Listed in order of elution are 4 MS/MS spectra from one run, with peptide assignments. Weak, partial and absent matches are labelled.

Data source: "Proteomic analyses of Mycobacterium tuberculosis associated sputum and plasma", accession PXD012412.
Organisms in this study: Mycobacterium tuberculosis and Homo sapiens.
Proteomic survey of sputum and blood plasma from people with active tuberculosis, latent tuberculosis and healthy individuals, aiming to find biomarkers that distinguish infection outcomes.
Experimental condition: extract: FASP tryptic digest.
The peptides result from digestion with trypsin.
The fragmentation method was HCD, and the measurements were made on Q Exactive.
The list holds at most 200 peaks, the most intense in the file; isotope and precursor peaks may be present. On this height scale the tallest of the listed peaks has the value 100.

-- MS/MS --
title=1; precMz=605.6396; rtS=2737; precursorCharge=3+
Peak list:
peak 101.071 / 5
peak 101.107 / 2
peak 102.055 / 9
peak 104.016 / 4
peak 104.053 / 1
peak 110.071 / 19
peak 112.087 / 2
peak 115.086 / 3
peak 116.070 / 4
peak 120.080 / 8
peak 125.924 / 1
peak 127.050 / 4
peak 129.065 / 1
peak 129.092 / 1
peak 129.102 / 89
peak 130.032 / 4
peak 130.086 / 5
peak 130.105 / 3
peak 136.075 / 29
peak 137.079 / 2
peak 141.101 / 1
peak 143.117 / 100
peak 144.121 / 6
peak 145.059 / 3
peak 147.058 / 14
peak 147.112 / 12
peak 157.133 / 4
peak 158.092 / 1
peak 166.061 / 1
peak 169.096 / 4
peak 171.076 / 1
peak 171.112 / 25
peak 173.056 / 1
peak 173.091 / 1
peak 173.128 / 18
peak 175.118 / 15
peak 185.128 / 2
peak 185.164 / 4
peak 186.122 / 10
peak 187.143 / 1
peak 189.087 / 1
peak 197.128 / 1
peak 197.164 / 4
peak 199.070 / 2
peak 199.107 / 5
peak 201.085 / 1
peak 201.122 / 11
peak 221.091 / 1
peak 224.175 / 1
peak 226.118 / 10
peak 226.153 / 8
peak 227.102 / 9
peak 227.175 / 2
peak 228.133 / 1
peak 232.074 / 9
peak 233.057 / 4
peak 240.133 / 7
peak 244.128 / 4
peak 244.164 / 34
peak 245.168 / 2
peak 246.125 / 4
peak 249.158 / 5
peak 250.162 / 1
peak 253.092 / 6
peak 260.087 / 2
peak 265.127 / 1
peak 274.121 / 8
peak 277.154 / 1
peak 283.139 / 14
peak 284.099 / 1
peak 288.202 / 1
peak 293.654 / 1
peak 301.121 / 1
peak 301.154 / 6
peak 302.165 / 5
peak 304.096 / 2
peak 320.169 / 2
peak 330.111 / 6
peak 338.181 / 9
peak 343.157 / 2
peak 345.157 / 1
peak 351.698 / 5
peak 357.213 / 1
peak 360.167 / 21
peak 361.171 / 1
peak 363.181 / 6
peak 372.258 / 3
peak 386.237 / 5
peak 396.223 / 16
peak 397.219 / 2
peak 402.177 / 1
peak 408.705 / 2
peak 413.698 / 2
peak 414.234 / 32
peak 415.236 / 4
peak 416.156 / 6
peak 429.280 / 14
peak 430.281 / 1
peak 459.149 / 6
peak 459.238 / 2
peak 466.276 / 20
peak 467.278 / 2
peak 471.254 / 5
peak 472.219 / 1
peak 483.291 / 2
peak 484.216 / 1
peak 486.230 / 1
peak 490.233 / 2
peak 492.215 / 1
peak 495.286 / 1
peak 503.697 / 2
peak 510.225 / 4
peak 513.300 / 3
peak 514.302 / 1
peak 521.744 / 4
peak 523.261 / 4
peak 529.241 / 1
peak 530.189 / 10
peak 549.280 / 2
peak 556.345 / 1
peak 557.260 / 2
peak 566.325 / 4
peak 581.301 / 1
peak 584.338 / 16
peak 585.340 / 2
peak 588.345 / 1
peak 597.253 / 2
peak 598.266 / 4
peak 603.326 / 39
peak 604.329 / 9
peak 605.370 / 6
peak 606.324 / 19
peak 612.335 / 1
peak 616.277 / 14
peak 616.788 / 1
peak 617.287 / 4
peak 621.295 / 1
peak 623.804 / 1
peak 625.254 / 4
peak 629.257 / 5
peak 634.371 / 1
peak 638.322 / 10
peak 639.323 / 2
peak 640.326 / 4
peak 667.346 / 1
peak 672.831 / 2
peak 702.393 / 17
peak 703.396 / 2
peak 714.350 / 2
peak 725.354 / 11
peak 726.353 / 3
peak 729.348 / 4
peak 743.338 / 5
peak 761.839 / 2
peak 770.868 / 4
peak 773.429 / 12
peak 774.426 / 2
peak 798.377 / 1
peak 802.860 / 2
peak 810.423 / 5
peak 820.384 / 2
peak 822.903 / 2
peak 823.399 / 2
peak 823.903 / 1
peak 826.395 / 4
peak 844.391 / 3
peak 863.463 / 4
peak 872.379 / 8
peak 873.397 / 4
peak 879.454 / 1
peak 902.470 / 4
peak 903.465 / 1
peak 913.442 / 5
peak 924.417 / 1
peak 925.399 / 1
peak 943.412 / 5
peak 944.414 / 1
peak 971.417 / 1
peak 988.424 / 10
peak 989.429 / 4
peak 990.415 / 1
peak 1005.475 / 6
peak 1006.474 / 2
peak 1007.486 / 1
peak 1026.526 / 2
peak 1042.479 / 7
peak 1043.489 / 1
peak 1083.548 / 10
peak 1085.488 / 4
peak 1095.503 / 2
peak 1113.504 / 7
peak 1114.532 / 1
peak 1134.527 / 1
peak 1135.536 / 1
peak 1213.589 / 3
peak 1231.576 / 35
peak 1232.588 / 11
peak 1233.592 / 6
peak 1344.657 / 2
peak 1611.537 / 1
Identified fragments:
imm. K	101.11
imm. E	102.06
y1-18	129.10
y1-17	130.09
y1-18 isotope	130.11
a2	143.12
a2 isotope	144.12
y1	147.11
b2	171.11
y2-18	226.15
b3	228.13
y2	244.16
y2 isotope	245.17
y5-17^2	293.65
y5^2	302.17
internal-CEA	304.10
internal-PEC	330.11
b4	343.16
internal-AVC[+71.0371]	345.16
y6^2	351.70
internal-DKL	357.21
internal-C[+71.0371]GK	360.17
internal-C[+71.0371]GK isotope	361.17
y3	372.26
internal-AVC[+71.0371]G	402.18
internal-GDKL	414.23
internal-GDKL isotope	415.24
y4	429.28
y4 isotope	430.28
internal-PECE	459.15
internal-VC[+71.0371]GK	459.24
b5	471.25
b10^2	521.74
internal-PECEA	530.19
a6	556.35
b11^2	557.26
b6-18	566.33
b6	584.34
b6 isotope	585.34
y5	603.33
y5 isotope	604.33
internal-PECEAV	629.26
y12^2	672.83
y6	702.39
y6 isotope	703.40
y7	773.43
y7 isotope	774.43
b8	810.42
y15^2	822.90
y15^2 isotope	823.40
y15^2 2nd isotope	823.90
b16-17^2	826.40
y8	902.47
b9	913.44
y9	1005.48
y9 isotope	1006.47
y9 2nd isotope	1007.49
b10	1042.48
b10 isotope	1043.49
b11-18	1095.50
y10	1134.53
y10 isotope	1135.54
y11	1231.58
y11 isotope	1232.59
y11 2nd isotope	1233.59
y12	1344.66
ID: AVGDKLPECEAVC[+71.0371]GKPK
Confidence in the match: 0.90
Modified residues: propionamide on C13; Calculated mass: 1813.9066 Da; Backbone bonds with an ion: 15 of 16; Observed mass: 1813.897 Da

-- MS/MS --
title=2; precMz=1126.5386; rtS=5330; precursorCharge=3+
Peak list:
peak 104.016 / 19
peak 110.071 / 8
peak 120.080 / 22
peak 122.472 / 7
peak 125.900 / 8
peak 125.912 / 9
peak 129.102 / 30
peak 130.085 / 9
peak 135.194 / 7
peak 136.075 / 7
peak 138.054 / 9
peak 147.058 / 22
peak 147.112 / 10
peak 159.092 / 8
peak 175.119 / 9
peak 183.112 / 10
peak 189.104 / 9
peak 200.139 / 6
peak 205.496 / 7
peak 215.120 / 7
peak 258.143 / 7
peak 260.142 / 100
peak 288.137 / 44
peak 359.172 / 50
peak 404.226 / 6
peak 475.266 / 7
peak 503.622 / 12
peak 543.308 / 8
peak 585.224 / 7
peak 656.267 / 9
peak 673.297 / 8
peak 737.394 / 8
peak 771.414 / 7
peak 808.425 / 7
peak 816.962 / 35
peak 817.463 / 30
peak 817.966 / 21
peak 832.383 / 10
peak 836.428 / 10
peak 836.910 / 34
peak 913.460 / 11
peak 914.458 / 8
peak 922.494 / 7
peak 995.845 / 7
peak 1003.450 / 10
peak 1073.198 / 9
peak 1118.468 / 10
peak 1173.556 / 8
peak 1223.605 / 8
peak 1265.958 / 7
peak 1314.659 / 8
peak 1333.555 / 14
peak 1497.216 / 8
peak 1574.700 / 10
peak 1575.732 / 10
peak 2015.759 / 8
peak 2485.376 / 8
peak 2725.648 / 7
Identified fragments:
imm. F	120.08
y1-18	129.10
y1-17	130.09
a1	147.06
y1	147.11
imm. W	159.09
y2-18	200.14
a2	260.14
b2	288.14
b3	359.17
y3	404.23
y4	475.27
b5-17	585.22
b6-17	656.27
b6	673.30
y7	832.38
y9	1003.45
y10	1118.47
y21-17^2	1173.56
y12	1333.56
y14	1574.70
ID: C[+71.0371]LAENAGDVAFVKDVTVLQNTDGNNNEAWAK
Confidence in the match: 0.40
Other candidates: none of these, probability 0.60
Observed mass: 3376.594 Da

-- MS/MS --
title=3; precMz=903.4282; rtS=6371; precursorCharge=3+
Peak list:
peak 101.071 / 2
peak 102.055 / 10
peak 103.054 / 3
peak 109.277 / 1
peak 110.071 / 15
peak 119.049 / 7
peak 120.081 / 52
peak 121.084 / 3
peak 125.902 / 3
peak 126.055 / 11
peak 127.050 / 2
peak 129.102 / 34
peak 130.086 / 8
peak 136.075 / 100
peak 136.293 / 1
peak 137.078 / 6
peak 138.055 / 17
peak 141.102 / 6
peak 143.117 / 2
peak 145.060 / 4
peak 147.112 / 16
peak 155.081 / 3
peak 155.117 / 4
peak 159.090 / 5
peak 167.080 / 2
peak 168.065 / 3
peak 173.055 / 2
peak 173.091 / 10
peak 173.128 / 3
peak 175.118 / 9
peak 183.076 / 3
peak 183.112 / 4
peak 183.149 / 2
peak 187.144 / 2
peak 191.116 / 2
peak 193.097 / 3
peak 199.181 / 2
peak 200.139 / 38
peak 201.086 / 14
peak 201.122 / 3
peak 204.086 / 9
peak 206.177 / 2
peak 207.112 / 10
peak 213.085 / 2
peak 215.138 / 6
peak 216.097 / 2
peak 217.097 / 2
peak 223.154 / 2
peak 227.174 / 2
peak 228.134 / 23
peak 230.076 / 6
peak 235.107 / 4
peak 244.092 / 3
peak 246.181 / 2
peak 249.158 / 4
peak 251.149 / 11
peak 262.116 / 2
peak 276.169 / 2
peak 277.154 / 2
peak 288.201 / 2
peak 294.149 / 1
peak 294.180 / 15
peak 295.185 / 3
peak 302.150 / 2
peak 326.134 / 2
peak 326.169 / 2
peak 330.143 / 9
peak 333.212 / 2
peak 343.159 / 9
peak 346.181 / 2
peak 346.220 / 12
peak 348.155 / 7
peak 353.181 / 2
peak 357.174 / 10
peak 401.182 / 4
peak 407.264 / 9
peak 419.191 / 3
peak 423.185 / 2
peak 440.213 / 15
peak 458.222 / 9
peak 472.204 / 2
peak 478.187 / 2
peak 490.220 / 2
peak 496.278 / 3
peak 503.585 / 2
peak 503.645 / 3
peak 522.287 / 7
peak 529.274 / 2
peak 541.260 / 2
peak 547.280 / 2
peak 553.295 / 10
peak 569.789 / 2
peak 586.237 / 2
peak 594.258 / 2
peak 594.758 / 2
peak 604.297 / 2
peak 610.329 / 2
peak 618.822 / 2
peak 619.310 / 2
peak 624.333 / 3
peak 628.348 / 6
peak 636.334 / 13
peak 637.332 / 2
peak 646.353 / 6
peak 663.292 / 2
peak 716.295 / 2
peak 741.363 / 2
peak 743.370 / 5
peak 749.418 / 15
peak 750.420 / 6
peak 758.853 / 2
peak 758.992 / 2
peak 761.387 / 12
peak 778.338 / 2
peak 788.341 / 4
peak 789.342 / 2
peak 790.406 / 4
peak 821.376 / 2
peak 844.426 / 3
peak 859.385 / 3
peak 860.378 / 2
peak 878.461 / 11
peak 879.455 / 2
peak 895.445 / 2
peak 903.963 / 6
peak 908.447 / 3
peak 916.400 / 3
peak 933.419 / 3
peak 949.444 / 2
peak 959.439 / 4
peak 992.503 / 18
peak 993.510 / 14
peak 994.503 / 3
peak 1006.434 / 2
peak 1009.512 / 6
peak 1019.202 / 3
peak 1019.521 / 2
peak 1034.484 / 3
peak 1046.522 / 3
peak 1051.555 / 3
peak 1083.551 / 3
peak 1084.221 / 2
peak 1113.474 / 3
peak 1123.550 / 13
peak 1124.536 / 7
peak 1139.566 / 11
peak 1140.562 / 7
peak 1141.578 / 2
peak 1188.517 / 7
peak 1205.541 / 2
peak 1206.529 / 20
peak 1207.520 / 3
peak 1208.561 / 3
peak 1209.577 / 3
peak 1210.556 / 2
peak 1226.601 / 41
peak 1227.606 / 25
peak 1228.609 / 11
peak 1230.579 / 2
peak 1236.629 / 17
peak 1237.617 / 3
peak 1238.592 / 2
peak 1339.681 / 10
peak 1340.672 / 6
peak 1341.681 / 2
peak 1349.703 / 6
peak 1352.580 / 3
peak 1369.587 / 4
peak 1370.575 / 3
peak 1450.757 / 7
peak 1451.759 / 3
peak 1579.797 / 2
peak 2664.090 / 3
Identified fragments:
a1	102.06
imm. F	120.08
imm. F isotope	121.08
y1-18	129.10
y1-17	130.09
imm. Y	136.08
imm. Y isotope	137.08
internal-DG-28	145.06
y1	147.11
internal-DG	173.06
a2	173.09
internal-IS-28	173.13
b2-18	183.08
internal-IS-18	183.11
internal-AK	200.14
b2	201.09
internal-IS	201.12
internal-SF-28	207.11
internal-NE-28	216.10
internal-SF-18	217.10
internal-LN	228.13
internal-ND	230.08
internal-SF	235.11
internal-NE	244.09
internal-FN	262.12
y2-18	276.17
y2-17	277.15
y2	294.18
y2 isotope	295.19
b3-18	330.14
internal-LND	343.16
b3	348.16
internal-NEL	357.17
b4-18	401.18
y3	407.26
b4	419.19
internal-ELND	472.20
y4	522.29
b5-18	529.27
b5	547.28
b12-18^2	594.76
y5-17	619.31
b6-18	628.35
y5	636.33
y5 isotope	637.33
b6	646.35
b7-18	743.37
y6	749.42
y6 isotope	750.42
b7	761.39
b8-18	844.43
y7	878.46
b9-18	959.44
y8	992.50
y8 isotope	993.51
b10	1034.48
y9	1139.57
y9 isotope	1140.56
b12-18	1188.52
b12	1206.53
y10-17	1209.58
y10	1226.60
y10 isotope	1227.61
y10 2nd isotope	1228.61
y11	1339.68
b13	1369.59
ID: EAFAKVDTDGN[+0.9840]GYISFNELNDLFK
Confidence in the match: 0.90
Modified residues: deamidation on N11; Calculated mass: 2707.2653 Da; Backbone bonds with an ion: 19 of 23; Taxon: Homo sapiens; Observed mass: 2707.263 Da

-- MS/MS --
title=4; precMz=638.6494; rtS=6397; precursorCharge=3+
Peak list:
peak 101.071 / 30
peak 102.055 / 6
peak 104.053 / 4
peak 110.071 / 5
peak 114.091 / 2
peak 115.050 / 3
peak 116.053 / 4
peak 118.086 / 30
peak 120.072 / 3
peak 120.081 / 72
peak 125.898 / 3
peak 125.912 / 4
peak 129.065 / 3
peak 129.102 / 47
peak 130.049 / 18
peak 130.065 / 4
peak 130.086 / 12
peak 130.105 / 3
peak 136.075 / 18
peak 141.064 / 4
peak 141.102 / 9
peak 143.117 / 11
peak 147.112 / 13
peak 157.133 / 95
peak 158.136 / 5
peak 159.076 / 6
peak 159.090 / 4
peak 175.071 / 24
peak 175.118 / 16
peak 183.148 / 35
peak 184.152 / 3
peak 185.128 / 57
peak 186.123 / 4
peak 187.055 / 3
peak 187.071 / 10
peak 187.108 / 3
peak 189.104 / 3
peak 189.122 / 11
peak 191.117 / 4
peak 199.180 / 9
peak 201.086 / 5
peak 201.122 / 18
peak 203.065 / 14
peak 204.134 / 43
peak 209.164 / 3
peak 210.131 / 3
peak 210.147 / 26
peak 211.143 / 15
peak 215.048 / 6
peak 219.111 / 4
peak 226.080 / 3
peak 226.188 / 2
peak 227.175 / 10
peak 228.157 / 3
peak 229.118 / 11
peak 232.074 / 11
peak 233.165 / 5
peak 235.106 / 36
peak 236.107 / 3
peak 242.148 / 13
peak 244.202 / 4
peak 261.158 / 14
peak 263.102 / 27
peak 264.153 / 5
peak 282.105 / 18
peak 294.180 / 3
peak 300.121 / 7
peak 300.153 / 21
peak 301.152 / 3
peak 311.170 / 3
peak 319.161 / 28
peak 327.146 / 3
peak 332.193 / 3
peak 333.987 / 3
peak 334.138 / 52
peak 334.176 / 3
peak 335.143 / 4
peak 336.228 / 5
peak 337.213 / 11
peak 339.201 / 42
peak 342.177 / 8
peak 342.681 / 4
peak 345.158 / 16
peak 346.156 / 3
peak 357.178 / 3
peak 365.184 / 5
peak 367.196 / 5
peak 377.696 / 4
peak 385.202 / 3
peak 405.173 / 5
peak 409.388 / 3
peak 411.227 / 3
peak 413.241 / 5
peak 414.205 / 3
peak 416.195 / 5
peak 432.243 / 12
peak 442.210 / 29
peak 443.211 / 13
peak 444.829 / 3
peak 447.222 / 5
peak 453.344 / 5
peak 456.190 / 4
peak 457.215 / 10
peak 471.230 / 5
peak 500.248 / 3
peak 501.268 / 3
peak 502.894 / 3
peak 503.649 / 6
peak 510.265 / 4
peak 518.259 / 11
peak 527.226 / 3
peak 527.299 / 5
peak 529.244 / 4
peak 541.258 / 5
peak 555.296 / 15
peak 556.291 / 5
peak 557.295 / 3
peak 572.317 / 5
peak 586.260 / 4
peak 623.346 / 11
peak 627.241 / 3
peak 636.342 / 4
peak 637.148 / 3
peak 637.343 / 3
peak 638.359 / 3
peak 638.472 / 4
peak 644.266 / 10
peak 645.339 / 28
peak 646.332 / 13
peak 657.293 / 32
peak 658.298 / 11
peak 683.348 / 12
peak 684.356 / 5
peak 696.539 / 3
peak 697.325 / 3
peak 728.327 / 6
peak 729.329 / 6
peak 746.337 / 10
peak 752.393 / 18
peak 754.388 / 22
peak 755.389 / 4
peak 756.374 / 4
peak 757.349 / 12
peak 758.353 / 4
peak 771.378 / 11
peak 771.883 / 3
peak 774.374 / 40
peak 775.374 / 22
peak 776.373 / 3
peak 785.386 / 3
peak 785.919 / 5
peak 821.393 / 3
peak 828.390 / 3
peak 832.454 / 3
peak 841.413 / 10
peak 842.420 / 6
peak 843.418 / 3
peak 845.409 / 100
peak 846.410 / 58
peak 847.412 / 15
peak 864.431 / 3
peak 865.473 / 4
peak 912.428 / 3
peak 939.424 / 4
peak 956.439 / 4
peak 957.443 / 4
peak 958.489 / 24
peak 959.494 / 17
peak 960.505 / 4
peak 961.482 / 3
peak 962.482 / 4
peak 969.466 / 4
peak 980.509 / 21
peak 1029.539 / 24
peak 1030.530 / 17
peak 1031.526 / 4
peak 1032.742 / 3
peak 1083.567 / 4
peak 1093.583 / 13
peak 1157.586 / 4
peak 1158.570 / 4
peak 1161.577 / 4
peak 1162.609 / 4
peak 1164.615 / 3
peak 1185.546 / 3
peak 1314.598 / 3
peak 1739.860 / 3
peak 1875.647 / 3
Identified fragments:
imm. Q	101.07
imm. E	102.06
y1	118.09
a2	175.07
y2	189.12
b2	203.07
b3-18	282.11
b3	300.12
internal-PIQ	339.20
internal-IQC	345.16
y4-18	357.18
y8-18^2	414.21
internal-CIQA	416.20
internal-PIQC	442.21
internal-PIQC isotope	443.21
internal-NRAD	457.22
y9-17^2	471.23
b5	541.26
internal-PIQCI	555.30
b6-17	627.24
b6	644.27
y6	645.34
internal-PIQCIQ	683.35
internal-PIQCIQ isotope	684.36
y7-18	756.37
b7	757.35
b7 isotope	758.35
y7	774.37
y7 isotope	775.37
y7 2nd isotope	776.37
y8-17	828.39
y8	845.41
y8 isotope	846.41
y8 2nd isotope	847.41
b9-17	939.42
b9	956.44
b9 isotope	957.44
y9	958.49
y9 isotope	959.49
y9 2nd isotope	960.51
y10	1029.54
y11	1157.59
ID: DSPIQCIQAIAENRADAV
Confidence in the match: 0.99
Modified residues: none; Calculated mass: 1912.9313 Da; Backbone bonds with an ion: 12 of 17; Taxon: Homo sapiens; Observed mass: 1912.926 Da